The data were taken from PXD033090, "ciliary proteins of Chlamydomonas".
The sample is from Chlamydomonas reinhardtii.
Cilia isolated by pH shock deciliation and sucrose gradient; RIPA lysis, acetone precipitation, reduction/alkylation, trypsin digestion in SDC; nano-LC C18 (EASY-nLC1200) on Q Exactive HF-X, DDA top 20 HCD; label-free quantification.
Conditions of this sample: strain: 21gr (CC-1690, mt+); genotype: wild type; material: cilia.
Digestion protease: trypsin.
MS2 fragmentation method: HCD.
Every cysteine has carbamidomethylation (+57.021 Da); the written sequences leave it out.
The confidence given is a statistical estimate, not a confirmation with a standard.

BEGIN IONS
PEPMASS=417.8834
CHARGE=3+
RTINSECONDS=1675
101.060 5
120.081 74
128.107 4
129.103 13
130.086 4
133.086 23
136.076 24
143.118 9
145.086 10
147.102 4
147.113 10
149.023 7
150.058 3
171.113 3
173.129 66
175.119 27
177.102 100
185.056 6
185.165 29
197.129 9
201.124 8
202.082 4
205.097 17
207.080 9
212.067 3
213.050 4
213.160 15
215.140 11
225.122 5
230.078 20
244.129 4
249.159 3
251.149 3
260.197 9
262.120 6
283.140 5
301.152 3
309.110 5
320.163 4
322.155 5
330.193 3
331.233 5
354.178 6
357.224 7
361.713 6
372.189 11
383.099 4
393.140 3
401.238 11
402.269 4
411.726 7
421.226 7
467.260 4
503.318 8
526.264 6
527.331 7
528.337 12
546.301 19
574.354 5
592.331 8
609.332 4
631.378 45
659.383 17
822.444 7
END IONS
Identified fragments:
| m/z | ion |
|---|---|
| 175.119 | y1 |
| 546.301 | y4 |
| 659.383 | y5 |
| 330.193 | y5(2+) |
| 822.444 | y6 |
| 411.726 | y6(2+) |
| 526.264 | y8(2+) |
| 201.124 | b2 |
| 173.129 | a2 |
| 354.178 | ENK-18 internal |
| 372.189 | ENK internal |
| 393.140 | DNY internal |
| 136.076 | Y immonium |
Peptide: SLDNYLENKR
Certainty: 99%
PTMs: none; Elemental formula: C53H86N16O19; Precursor mass error: +2.3 ppm; Backbone bonds with an ion: 5 of 9; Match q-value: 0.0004; Taxon: Chlamydomonas reinhardtii; Neutral mass: 1250.628 Da; Residues the ladder does not order: S1-L2, D3-N4, E7-K9